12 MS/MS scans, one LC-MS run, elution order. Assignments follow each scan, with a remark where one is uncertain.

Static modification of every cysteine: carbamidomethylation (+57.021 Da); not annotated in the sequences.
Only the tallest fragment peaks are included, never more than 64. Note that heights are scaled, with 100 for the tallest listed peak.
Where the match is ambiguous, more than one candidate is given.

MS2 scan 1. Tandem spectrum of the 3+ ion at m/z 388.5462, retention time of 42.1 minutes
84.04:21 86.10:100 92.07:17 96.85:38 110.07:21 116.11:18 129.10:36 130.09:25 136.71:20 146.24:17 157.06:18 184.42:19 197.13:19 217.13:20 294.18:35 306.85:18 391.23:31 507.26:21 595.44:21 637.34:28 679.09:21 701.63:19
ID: unassigned
Measured neutral mass: 1162.617 Da

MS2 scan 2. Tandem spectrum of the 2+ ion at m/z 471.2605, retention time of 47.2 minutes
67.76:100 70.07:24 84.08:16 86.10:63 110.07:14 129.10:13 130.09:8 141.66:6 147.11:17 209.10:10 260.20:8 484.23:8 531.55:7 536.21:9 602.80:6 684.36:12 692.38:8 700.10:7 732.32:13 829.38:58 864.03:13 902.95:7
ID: no reliable match
Measured neutral mass: 940.506 Da

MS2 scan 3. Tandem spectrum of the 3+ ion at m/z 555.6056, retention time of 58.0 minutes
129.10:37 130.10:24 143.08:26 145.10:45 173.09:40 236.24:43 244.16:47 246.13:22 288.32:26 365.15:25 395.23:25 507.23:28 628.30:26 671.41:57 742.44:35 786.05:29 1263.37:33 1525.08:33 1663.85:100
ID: KKEHETLNDYMEK
Confidence: 0.50
Measured neutral mass: 1663.795 Da
Assigned peaks: y8++ at 507.23 | b2++ at 129.10

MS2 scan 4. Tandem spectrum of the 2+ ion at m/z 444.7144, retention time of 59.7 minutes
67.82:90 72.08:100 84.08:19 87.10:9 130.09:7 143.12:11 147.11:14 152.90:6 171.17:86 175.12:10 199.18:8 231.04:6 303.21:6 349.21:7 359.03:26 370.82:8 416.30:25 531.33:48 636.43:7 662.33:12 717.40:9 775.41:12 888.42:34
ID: no peptide assigned
Measured neutral mass: 887.414 Da

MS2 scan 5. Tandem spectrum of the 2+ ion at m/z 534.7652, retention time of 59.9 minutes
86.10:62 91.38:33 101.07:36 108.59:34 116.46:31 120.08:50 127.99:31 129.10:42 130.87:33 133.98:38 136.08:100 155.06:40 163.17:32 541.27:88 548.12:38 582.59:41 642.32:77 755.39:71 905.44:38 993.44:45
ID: none found
Measured neutral mass: 1067.516 Da

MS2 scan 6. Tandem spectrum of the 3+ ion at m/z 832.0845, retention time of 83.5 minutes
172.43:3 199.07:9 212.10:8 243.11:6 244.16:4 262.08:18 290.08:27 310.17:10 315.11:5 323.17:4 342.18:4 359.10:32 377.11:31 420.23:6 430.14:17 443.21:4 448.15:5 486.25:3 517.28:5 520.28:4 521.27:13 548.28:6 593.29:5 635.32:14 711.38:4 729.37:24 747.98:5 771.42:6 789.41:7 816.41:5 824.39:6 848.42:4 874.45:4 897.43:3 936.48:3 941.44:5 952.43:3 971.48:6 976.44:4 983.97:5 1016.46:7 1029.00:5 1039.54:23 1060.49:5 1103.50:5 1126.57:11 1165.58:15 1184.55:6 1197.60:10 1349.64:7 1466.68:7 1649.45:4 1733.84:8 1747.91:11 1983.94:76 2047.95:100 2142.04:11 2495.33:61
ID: APYKGPPGDDVSIASPNVPETGTPK
Confidence: 0.90
Formula: C110H172N28O38
Mass error: -2.8 ppm
Intensity explained: 15%
From protein: HBS1-like protein (Hbs1l, Q6AXM7)
Measured neutral mass: 2493.232 Da
Assigned peaks: y2+ at 244.16 | y7+ at 729.37 | y10+ at 1039.54 | y10++ at 520.28 | y11+ at 1126.57 | y12+ at 1197.60 | b5+ at 517.28 | b7+ at 711.38 | b12+ at 1184.55 | b18-H2O++ at 874.45 | b24-H2O++ at 1165.58
Likely also present: CESAPGCGVWQRPM(+15.99)IDNPNYK, 3+, precursor 832.36. Ions: b2+ at 290.08 | y2+ at 310.17 | b3+ at 377.11 | b4+ at 448.15 | y4+ at 521.27 | y14+ at 1733.84 | y17+ at 2047.95

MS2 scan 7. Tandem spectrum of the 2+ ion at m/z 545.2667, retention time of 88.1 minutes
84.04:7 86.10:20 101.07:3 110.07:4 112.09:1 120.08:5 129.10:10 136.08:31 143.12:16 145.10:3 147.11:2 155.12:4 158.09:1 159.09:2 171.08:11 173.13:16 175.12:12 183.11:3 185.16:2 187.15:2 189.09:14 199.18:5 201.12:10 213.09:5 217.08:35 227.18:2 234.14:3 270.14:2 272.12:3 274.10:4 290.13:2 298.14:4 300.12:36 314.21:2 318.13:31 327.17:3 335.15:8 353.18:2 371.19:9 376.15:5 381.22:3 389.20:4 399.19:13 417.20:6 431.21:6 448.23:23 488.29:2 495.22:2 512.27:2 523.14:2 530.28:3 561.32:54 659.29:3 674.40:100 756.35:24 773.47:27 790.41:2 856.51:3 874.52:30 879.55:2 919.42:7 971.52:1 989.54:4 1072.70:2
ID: AVYPDYFSK
Confidence: 0.80
Measured neutral mass: 1088.519 Da
Assigned peaks: y1+ at 147.11 | y2+ at 234.14 | y3+ at 381.22 | y5+ at 659.29 | y6+ at 756.35 | y7+ at 919.42 | y1-H2O+ at 129.10 | a2+ at 143.12 | imm(F) at 120.08 | imm(Y) at 136.08
Likely also present: TDTVIILCR, 2+, precursor 545.80. Ions: y1+ at 175.12 | b2+ at 217.08 | b3+ at 318.13 | y2+ at 335.15 | b4+ at 417.20 | y3+ at 448.23 | b5+ at 530.28 | y4+ at 561.32 | y5+ at 674.40 | y6+ at 773.47 | y7+ at 874.52 | y8+ at 989.54

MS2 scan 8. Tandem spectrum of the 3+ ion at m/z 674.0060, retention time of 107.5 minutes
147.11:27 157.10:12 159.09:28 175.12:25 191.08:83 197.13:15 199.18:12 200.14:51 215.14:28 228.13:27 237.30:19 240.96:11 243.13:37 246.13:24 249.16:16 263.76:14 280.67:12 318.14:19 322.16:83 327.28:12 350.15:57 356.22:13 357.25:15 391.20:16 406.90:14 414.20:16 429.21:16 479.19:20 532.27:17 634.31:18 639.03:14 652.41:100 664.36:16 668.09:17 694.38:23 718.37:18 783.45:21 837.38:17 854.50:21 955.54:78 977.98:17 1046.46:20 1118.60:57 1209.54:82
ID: unknown
Measured neutral mass: 2018.996 Da
A peptide near this m/z would explain some peaks: NLYTAMPLPIGR, 2+, precursor 673.37. Ions: y1+ at 175.12 | b2+ at 228.13 | b3+ at 391.20 | y6+ at 652.41 | y7+ at 783.45 | y9+ at 955.54 | y10+ at 1118.60

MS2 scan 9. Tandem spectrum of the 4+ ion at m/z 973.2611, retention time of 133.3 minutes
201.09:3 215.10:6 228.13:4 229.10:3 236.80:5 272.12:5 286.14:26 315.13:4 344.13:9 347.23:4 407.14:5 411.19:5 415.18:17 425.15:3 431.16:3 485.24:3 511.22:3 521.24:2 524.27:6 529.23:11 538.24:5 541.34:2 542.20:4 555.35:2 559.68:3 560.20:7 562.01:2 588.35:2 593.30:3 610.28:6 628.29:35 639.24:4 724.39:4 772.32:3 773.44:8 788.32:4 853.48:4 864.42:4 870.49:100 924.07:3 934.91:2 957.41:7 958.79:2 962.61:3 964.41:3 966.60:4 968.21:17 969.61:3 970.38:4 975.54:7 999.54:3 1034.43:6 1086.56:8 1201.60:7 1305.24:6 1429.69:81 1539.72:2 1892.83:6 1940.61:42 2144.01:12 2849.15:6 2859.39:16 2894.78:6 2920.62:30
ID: unknown
Measured neutral mass: 3889.015 Da

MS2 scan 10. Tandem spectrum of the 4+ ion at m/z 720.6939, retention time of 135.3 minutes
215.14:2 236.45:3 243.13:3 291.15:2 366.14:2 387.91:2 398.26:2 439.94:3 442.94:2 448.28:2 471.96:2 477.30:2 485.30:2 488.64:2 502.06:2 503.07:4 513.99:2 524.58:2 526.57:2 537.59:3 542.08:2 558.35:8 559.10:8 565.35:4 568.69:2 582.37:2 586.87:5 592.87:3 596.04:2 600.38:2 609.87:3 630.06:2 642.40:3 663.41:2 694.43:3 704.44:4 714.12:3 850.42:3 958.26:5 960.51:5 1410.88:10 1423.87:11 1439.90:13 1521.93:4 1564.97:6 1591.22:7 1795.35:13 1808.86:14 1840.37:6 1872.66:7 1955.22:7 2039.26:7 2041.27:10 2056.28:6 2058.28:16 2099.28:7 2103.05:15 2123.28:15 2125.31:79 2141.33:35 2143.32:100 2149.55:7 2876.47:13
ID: no reliable match
Measured neutral mass: 2878.746 Da

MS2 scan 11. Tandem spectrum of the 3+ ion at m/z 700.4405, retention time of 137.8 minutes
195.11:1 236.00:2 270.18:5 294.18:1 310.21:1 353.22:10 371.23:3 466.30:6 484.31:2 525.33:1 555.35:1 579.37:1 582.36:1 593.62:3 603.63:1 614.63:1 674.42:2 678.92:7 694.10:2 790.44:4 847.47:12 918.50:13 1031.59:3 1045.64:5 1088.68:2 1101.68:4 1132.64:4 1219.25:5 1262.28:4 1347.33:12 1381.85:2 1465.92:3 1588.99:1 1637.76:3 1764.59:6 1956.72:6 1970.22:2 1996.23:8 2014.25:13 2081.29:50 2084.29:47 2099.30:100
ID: none found
Measured neutral mass: 2098.300 Da

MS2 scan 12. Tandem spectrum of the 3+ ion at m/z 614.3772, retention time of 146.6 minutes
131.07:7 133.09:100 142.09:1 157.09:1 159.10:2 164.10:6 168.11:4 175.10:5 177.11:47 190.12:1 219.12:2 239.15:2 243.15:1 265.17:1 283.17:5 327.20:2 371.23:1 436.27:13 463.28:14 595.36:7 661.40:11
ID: unknown
Measured neutral mass: 1840.110 Da

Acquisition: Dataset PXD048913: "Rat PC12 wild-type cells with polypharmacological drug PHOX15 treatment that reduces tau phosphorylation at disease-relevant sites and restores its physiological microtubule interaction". The sample originates from Rattus norvegicus. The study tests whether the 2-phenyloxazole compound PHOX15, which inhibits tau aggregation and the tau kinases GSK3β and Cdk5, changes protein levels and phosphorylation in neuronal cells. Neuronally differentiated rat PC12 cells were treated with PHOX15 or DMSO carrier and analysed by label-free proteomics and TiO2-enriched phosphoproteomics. The proteins underwent trypsin digestion. The measurements were made on Q Exactive.